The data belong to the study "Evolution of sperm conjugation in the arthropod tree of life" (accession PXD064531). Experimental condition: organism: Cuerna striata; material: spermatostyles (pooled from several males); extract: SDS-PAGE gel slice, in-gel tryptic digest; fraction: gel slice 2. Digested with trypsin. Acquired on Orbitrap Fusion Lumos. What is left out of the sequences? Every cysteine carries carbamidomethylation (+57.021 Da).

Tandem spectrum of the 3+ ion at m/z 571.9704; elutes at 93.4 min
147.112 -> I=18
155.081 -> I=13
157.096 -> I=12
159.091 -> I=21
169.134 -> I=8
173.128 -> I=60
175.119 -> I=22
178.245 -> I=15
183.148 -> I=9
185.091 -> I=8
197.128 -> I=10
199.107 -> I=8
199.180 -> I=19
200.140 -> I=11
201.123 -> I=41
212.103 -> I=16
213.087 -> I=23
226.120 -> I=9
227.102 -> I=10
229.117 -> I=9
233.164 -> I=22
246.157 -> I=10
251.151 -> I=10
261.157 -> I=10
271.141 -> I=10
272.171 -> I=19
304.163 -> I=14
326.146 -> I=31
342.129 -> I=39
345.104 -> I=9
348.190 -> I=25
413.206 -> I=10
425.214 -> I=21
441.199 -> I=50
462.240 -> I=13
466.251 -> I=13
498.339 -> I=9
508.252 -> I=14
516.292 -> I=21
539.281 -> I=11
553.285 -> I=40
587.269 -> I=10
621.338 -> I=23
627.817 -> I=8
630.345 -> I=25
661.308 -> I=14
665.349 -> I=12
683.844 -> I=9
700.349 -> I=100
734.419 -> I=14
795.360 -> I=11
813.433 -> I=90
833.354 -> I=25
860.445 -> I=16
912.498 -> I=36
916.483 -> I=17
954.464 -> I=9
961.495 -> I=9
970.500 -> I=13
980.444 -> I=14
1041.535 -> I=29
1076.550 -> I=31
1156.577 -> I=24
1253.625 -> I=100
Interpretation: SLFIPDEVIFSGHPR
How sure: very strong, 99%
Runners-up: none close
Modified residues: none
Molecular formula: C80H120N20O22
Monoisotopic mass: 1712.8886 Da
Matched intensity: 55%
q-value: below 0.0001
From protein: Glutamate--cysteine ligase (g.30095, A0A1B6EXE4)
Neutral mass: 1712.889 Da
Residues the ladder does not order: S1-L2, G12-H13
Peak assignments: a(2)+ = 173.128, y(1)+ = 175.119, internal-PD-CO = 185.091, b(2)+ = 201.123, internal-PD = 213.087, internal-EV = 229.117, internal-LF-CO = 233.164, internal-LF = 261.157, y(2)+ = 272.171, internal-PDE = 342.129, b(3)+ = 348.190, internal-PDEV = 441.199, y(4)+ = 466.251, y(5)+ = 553.285, y(6)+ = 700.349, y(7)+ = 813.433, y(8)+ = 912.498, y(9)+ = 1041.535, y(10)+ = 1156.577, y(11)+ = 1253.625